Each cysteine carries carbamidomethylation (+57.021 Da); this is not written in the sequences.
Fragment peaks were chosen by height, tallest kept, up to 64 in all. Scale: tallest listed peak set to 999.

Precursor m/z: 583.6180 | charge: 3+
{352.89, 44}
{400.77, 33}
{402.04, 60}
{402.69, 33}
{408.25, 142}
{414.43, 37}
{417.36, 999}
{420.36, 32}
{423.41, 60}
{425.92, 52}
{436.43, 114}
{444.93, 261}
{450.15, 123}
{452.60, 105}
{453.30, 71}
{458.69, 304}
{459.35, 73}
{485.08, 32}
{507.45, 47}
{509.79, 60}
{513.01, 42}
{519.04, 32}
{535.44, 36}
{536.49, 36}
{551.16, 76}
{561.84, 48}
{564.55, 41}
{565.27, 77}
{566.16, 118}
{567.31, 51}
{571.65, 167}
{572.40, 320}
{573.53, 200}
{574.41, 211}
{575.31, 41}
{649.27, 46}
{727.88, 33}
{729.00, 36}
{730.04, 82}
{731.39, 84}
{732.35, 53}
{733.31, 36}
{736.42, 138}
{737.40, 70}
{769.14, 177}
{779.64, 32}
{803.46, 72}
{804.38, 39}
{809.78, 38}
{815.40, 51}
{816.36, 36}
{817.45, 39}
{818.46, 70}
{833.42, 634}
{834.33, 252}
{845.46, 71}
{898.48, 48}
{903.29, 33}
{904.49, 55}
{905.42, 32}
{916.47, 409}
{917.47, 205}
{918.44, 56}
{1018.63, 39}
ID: LYAHFVNAPSNDWSK (confidence 0.99)
Modified residues: none | Formula: C81H113N21O23 | Monoisotopic mass: 1747.8318 Da | Explained intensity: 53% | Bond coverage: 7 of 14 | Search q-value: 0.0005 | Taxon: Ceratopteris richardii | Precursor neutral mass: 1747.832 Da
Labelled peaks:
408.25: y7-18^2+
417.36: y7^2+
420.36: y3
452.60: y8^2+
458.69: b8^2+
509.79: y9^2+
649.27: y5
731.39: b6
736.42: y6
737.40: y6 isotope
818.46: y14^2+
833.42: y7
834.33: y7 isotope
845.46: b7
898.48: b8-18
904.49: y8
905.42: y8 isotope
916.47: b8
917.47: b8 isotope
1018.63: y9

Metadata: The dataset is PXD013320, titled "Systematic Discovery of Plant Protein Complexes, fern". Source species: Ceratopteris richardii. Experimental condition: run type: fraction series; material: frond extract; extract: native extract, size exclusion chromatography. The proteins had been digested by trypsin. The measurements were made on Orbitrap Fusion. Low-resolution MS/MS; allow 0.5 m/z on fragment masses.